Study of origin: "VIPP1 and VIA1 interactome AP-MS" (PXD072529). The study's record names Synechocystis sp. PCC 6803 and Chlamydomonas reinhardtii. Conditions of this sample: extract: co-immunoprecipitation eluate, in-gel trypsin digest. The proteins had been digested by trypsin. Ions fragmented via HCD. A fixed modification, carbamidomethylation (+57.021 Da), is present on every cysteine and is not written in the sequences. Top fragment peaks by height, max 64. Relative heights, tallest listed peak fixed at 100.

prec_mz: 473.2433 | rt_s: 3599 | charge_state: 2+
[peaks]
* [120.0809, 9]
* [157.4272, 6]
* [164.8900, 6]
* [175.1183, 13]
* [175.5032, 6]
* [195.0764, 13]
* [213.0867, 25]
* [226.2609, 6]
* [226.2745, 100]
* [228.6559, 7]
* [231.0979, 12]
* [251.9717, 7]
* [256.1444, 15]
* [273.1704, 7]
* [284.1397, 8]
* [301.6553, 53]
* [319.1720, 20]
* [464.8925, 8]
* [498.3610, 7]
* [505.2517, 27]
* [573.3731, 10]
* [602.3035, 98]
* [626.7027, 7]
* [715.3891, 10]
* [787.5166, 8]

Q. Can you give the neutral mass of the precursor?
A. First m/z − 1.00728, then × 2: 944.472 Da.

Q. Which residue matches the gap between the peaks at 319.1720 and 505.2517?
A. For a gap of 186.0797, the match is tryptophan (W), with residue mass 186.0793.

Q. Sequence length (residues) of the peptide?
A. Number of residues: 8.

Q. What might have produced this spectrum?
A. ETLPWGSR, probability 0.99

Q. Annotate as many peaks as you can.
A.
y5: 602.3035
y5 2+: 301.6553
y4: 505.2517
b2-H2O: 213.0867
y3: 319.1720
int PW-CO: 256.1444
y1: 175.1183
b2: 231.0979
y6: 715.3891
int PW: 284.1397

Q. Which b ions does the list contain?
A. b2.